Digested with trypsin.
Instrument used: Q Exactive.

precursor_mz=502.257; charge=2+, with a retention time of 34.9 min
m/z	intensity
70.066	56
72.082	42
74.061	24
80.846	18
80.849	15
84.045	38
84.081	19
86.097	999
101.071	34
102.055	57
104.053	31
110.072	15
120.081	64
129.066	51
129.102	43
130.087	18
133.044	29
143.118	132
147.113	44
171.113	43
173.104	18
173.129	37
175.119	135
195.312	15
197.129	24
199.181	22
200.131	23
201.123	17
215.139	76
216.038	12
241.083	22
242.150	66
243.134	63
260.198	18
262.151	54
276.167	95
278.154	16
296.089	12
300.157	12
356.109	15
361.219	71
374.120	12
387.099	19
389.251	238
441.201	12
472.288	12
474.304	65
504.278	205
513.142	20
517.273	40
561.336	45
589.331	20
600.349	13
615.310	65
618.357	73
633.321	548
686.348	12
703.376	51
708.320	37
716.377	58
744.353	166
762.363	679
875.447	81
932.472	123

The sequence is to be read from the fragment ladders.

A neutral mass of 1002.499 Da follows from the precursor at m/z 502.257 with charge 2+.

y-ion ladder, read starting at the C-terminus, from H2O plus a proton (19.018):
y1 175.119: +156.101 = R
y2 276.167: +101.048 = T
y3 389.251: +113.084 = L/I
y4 504.278: +115.027 = D
y5 633.321: +129.043 = E
y6 762.363: +129.042 = E
y7 875.447: +113.084 = L/I
y8 932.472: +57.025 = G
Gap between the last y ion and the whole peptide (MH+): 71.03 = A

b-ion series, N-terminus onward, starting at 1.007 (a proton):
b 129.066: +128.059 = tentatively Q, or A + G, order unknown
b 242.150: +113.084 = L/I

The matched peptide reads AGLEEDITR and has a calculated mass of 1002.498 Da. The ladders do not distinguish L from I.

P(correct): 99%
Annotated peaks: imm L/I at 86.097 | y6 at 762.363 | y5 at 633.321 | y3 at 389.251 | y4 at 504.278 | y6-H2O at 744.353 | y1 at 175.119 | internal GL-CO at 143.118 | y8 at 932.472 | y2 at 276.167 | y7 at 875.447 | internal IT at 215.139 | b3 at 242.150 | y5-H2O at 615.310 | internal LE at 243.134 | imm E at 102.055 | b2 at 129.066 | internal GL at 171.113 | imm E-H2O at 84.045 | a2 at 101.071 | internal IT-H2O at 197.129 | imm T at 74.061 | internal EED-H2O at 356.109 | internal EED at 374.120
Likely interfering peptide: EGINDSIVR (2+), giving b3 at 300.157 | y4 at 474.304 | y5 at 589.331 | y6 at 703.376